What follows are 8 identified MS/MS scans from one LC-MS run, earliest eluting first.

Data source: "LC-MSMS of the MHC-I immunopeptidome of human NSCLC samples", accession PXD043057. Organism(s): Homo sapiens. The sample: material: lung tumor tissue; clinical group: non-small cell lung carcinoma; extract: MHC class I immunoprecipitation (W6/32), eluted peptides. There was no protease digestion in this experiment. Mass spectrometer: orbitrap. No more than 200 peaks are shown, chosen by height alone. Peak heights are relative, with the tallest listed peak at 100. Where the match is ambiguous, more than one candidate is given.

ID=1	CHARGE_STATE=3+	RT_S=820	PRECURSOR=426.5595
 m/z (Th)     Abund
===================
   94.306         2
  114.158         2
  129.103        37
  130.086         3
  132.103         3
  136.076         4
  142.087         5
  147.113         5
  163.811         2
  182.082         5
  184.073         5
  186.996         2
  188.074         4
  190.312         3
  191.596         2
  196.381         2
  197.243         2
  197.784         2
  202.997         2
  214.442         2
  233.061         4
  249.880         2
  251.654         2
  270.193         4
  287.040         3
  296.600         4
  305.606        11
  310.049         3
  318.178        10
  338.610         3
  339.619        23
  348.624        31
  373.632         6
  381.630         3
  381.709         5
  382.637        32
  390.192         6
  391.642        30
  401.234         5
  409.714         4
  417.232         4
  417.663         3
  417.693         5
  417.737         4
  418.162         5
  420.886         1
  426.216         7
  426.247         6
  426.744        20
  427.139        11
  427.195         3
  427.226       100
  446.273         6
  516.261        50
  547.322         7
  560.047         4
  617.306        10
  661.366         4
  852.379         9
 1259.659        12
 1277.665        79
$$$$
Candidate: RLMDTNTKGNK 99%
Identified fragments: 147.11 [y(1)], 318.18 [y(3)], 446.27 [y(4)], 547.32 [y(5)], 661.37 [y(6)], 381.71 [y(7)++], 270.19 [b(2)], 401.23 [b(3)], 516.26 [b(4)], 617.31 [b(5)], 129.10 [y(1)-H2O], 130.09 [y(1)-NH3], 420.89 [parent-NH3+++], 1277.67 [parent]

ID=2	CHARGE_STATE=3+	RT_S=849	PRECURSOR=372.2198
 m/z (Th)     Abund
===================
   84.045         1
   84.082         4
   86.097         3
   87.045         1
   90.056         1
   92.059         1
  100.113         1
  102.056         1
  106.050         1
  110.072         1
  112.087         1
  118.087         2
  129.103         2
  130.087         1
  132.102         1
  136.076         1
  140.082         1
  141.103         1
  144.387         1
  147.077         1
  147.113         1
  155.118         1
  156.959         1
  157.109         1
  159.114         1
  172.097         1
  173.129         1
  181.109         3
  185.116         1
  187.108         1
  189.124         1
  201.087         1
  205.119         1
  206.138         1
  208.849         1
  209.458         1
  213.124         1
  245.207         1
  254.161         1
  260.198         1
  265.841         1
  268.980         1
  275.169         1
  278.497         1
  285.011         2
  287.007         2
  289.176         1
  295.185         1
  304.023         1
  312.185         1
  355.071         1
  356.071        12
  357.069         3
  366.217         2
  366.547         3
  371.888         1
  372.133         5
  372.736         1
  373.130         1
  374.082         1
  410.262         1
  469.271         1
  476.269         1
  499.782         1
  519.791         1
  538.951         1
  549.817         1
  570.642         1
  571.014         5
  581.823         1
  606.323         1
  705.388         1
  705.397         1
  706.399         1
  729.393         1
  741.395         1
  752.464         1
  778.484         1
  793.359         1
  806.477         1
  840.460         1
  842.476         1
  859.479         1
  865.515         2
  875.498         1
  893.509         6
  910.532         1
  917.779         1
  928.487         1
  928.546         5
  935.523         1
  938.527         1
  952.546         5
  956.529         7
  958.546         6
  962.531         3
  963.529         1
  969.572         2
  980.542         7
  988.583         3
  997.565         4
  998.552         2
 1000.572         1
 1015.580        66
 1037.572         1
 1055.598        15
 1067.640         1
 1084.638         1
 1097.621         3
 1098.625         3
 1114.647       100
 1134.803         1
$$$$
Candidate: RPRVSRASSV 90%
Identified fragments: 118.09 [y(1)], 205.12 [y(2)], 606.32 [y(6)], 705.39 [y(7)], 958.55 [y(9)], 254.16 [b(2)], 410.26 [b(3)], 752.46 [b(6)], 910.53 [b(8)], 997.57 [b(9)], 187.11 [y(2)-H2O], 806.48 [b(7)-NH3], 893.51 [b(8)-NH3], 980.54 [b(9)-NH3], 969.57 [a(9)], 366.22 [parent-H2O+++], 366.55 [parent-NH3+++], 1114.65 [parent], 112.09 [R-NH3 immonium]

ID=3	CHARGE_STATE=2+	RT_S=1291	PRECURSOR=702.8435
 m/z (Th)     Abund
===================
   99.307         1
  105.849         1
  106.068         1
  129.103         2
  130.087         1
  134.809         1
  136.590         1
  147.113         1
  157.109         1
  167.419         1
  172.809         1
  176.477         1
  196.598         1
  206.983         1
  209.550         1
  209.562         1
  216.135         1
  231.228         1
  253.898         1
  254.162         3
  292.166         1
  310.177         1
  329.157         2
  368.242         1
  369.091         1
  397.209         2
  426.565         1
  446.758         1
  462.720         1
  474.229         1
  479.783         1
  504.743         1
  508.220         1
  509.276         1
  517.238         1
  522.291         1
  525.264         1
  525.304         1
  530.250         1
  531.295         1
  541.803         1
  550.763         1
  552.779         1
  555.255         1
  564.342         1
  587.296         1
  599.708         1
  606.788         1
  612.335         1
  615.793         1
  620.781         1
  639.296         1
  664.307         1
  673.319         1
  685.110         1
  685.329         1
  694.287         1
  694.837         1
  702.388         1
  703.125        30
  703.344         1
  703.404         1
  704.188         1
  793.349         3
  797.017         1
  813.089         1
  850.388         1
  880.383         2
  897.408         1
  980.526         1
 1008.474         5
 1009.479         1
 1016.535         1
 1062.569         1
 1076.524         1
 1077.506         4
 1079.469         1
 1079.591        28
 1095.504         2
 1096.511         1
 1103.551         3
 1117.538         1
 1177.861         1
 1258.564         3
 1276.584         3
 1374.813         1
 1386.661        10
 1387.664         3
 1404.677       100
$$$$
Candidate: RGDSTFESKSYK 90%
Identified fragments: 147.11 [y(1)], 310.18 [y(2)], 397.21 [y(3)], 525.30 [y(4)], 612.34 [y(5)], 1076.52 [y(9)], 329.16 [b(3)], 517.24 [b(5)], 664.31 [b(6)], 793.35 [b(7)], 880.38 [b(8)], 1008.47 [b(9)], 504.74 [b(9)++], 1095.50 [b(10)], 1258.56 [b(11)], 129.10 [y(1)-H2O], 130.09 [y(1)-NH3], 292.17 [y(2)-H2O], 530.25 [y(9)-NH3++], 615.79 [y(11)-H2O++], 1077.51 [b(10)-H2O], 620.78 [b(11)-H2O++], 1404.68 [parent], 1009.48 [b(9) iso1], 1096.51 [b(10) iso1]

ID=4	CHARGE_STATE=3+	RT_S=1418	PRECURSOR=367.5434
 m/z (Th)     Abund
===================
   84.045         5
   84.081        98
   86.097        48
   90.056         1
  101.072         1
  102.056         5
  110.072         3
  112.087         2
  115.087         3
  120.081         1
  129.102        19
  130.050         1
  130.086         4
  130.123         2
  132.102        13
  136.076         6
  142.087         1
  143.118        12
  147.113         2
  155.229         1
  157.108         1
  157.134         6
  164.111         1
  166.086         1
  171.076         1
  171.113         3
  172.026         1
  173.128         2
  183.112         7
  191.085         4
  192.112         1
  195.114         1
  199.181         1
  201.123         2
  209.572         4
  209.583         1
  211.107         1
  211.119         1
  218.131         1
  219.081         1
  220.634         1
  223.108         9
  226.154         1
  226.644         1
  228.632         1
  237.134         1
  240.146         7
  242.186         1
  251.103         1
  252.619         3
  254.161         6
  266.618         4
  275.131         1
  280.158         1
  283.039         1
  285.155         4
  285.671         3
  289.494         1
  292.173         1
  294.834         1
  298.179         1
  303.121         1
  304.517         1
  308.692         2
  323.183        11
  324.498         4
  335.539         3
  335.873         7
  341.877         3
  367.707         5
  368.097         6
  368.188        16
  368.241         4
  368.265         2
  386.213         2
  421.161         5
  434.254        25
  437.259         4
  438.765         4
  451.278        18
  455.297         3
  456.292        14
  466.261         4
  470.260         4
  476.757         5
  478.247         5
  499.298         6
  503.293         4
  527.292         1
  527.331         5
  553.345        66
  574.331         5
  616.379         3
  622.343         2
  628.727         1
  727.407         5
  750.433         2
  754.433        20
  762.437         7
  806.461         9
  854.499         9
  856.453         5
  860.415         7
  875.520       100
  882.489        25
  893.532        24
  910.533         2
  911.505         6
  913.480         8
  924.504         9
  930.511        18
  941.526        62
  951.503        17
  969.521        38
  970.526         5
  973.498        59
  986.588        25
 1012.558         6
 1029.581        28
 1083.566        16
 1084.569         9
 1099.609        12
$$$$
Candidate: AVREAARQSL 99%
Identified fragments: 132.10 [y(1)], 503.29 [y(4)], 574.33 [y(5)], 930.51 [y(8)], 1029.58 [y(9)], 171.11 [b(2)], 164.11 [b(3)++], 228.63 [b(4)++], 527.29 [b(5)], 754.43 [b(7)], 882.49 [b(8)], 969.52 [b(9)], 201.12 [y(2)-H2O], 913.48 [y(8)-NH3], 1012.56 [y(9)-NH3], 951.50 [b(9)-H2O], 143.12 [a(2)], 499.30 [a(5)], 854.50 [a(8)], 941.53 [a(9)], 84.05 [E-H2O immonium], 86.10 [L/I immonium], 101.07 [Q immonium], 102.06 [E immonium], 112.09 [R-NH3 immonium], 970.53 [b(9) iso1]

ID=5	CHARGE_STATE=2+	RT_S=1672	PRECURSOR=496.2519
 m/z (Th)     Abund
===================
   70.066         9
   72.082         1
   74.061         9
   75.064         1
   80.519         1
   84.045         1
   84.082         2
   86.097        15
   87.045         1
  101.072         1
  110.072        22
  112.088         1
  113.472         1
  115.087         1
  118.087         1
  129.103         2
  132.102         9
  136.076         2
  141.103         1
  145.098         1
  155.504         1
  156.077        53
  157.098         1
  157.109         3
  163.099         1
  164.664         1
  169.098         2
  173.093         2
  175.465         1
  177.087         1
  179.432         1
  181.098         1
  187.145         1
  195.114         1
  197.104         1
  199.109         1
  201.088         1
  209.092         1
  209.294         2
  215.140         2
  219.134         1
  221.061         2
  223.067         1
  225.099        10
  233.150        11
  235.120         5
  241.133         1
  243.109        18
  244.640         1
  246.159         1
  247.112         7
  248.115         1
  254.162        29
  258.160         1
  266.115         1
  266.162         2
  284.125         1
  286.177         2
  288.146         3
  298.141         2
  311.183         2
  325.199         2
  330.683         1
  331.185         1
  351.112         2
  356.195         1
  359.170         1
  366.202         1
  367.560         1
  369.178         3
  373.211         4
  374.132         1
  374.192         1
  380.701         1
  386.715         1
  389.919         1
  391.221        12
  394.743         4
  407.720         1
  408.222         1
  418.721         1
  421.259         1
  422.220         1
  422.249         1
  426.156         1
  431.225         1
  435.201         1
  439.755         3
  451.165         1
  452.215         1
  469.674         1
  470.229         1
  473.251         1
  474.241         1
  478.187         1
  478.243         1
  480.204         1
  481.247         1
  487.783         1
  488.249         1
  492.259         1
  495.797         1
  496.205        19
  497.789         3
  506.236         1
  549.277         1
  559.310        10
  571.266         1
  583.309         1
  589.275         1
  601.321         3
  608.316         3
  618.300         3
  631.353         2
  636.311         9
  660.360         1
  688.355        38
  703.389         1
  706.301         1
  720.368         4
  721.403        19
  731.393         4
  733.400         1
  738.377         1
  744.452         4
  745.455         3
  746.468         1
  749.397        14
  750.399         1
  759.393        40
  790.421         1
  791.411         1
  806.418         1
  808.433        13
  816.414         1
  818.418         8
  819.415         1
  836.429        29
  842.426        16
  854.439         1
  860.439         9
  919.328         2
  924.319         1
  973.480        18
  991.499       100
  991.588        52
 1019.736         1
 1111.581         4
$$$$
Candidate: RTFSGSLSH 90%
Identified fragments: 156.08 [y(1)], 243.11 [y(2)], 356.20 [y(3)], 258.16 [b(2)], 492.26 [b(4)], 549.28 [b(5)], 636.31 [b(6)], 749.40 [b(7)], 836.43 [b(8)], 418.72 [b(8)++], 225.10 [y(2)-H2O], 241.13 [b(2)-NH3], 618.30 [b(6)-H2O], 818.42 [b(8)-H2O], 608.32 [a(6)], 721.40 [a(7)], 808.43 [a(8)], 991.50 [parent], 74.06 [T immonium], 86.10 [L/I immonium], 110.07 [H immonium], 112.09 [R-NH3 immonium], 75.06 [T immonium iso1], 750.40 [b(7) iso1], 819.42 [b(8)-H2O iso1]
Probably co-isolated: RPHPAEATL [z=2] - 132.10 [y(1)], 233.15 [y(2)], 254.16 [b(2)], 391.22 [b(3)], 559.31 [b(5)], 601.32 [y(6)], 688.36 [b(6)], 738.38 [y(7)], 759.39 [b(7)], 860.44 [b(8)]

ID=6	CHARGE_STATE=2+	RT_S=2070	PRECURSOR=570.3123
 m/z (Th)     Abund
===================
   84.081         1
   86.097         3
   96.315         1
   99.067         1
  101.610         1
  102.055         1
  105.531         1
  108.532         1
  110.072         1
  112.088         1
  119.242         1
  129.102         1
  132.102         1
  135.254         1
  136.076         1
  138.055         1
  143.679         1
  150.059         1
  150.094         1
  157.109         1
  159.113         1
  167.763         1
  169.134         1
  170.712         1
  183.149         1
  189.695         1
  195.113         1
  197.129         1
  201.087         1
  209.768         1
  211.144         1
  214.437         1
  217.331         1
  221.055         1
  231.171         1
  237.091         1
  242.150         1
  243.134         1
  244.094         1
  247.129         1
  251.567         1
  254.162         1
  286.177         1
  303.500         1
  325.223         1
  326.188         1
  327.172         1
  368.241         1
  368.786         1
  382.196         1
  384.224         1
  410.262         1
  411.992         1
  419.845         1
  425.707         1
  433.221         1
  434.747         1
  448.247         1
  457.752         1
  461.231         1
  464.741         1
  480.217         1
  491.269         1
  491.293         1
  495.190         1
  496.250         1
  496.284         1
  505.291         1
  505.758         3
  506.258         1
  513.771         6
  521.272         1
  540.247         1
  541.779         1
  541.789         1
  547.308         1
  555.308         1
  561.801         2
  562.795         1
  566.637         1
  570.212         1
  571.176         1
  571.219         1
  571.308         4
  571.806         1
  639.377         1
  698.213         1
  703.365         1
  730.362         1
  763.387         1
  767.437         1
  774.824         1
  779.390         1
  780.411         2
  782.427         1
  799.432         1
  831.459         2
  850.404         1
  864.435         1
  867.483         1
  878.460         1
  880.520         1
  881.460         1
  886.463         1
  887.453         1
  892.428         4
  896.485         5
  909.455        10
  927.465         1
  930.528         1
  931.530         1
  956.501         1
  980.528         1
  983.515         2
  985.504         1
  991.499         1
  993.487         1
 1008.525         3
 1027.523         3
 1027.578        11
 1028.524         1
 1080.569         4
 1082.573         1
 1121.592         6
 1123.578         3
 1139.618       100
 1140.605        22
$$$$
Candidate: RPRPSGEEVL 90%
Identified fragments: 132.10 [y(1)], 231.17 [y(2)], 730.36 [y(7)], 886.46 [y(8)], 983.52 [y(9)], 254.16 [b(2)], 410.26 [b(3)], 326.19 [b(6)++], 780.41 [b(7)], 909.46 [b(8)], 1008.53 [b(9)], 763.39 [b(7)-NH3], 382.20 [b(7)-NH3++], 892.43 [b(8)-NH3], 991.50 [b(9)-NH3], 496.25 [b(9)-NH3++], 881.46 [a(8)], 980.53 [a(9)], 561.80 [parent-NH3++], 1139.62 [parent], 86.10 [L/I immonium], 102.06 [E immonium], 112.09 [R-NH3 immonium]

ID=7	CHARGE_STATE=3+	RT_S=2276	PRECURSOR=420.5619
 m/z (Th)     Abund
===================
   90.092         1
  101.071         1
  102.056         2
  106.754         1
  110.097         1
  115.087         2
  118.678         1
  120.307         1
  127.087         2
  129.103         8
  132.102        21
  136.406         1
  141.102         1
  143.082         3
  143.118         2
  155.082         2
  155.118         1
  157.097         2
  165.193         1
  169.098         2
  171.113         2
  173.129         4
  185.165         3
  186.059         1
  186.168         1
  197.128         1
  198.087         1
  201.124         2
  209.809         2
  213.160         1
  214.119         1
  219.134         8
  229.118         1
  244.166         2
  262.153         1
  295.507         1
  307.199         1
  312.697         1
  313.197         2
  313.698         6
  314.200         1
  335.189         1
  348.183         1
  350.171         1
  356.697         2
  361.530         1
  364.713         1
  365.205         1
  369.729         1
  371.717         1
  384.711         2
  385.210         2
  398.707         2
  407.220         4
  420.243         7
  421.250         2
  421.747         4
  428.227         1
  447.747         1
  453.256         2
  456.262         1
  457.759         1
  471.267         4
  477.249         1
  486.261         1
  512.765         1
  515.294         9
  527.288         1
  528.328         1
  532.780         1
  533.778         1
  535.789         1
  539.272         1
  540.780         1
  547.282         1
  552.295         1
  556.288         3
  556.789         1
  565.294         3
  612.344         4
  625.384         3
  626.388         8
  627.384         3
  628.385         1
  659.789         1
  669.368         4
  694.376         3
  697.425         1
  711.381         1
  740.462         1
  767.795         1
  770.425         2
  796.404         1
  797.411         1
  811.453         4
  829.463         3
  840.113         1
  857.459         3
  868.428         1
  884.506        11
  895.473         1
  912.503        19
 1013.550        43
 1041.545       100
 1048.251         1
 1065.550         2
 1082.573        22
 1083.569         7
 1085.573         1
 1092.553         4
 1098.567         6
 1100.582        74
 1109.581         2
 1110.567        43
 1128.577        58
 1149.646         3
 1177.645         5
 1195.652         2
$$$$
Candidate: GVDRQRTVESL 98%
Identified fragments: 132.10 [y(1)], 219.13 [y(2)], 552.30 [y(9)++], 157.10 [b(2)], 428.23 [b(4)], 556.29 [b(5)], 356.70 [b(6)++], 407.22 [b(7)++], 912.50 [b(8)], 1041.55 [b(9)], 1128.58 [b(10)], 201.12 [y(2)-H2O], 1085.57 [y(9)-H2O], 694.38 [b(6)-H2O], 796.40 [b(7)-NH3], 398.71 [b(7)-NH3++], 895.47 [b(8)-NH3], 447.75 [b(8)-H2O++], 512.77 [b(9)-NH3++], 1110.57 [b(10)-H2O], 129.10 [a(2)], 884.51 [a(8)], 1013.55 [a(9)], 1100.58 [a(10)], 229.12 [internal VE], 101.07 [Q immonium], 102.06 [E immonium], 797.41 [b(7)-NH3 iso1]

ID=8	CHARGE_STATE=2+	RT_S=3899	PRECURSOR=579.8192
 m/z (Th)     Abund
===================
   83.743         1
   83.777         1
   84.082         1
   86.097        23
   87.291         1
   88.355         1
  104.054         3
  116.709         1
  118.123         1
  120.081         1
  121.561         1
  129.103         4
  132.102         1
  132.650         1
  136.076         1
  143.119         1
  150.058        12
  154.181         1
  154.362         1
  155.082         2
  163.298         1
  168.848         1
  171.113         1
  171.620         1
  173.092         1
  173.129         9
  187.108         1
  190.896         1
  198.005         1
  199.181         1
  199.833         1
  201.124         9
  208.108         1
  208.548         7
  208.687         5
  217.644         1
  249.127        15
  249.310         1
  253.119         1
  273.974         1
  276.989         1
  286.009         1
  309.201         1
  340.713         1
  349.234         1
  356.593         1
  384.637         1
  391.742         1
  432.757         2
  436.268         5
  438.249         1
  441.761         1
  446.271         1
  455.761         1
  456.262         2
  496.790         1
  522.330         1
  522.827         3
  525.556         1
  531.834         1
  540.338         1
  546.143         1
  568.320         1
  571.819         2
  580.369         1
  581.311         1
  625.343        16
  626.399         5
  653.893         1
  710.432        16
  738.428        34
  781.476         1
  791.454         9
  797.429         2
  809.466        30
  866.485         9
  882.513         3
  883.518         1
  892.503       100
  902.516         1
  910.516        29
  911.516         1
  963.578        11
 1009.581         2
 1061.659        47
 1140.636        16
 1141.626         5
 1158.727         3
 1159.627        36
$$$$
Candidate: TPRGGVGIATVM 99%
Identified fragments: 150.06 [y(1)], 249.13 [y(2)], 568.32 [b(6)], 625.34 [b(7)], 738.43 [b(8)], 809.47 [b(9)], 910.52 [b(10)], 455.76 [b(10)++], 1009.58 [b(11)], 791.45 [b(9)-H2O], 892.50 [b(10)-H2O], 171.11 [a(2)], 710.43 [a(8)], 882.51 [a(10)], 155.08 [internal AT-H2O], 173.09 [internal AT], 173.13 [internal TV-CO], 201.12 [internal TV], 86.10 [L/I immonium], 104.05 [M immonium], 883.52 [a(10) iso1], 911.52 [b(10) iso1]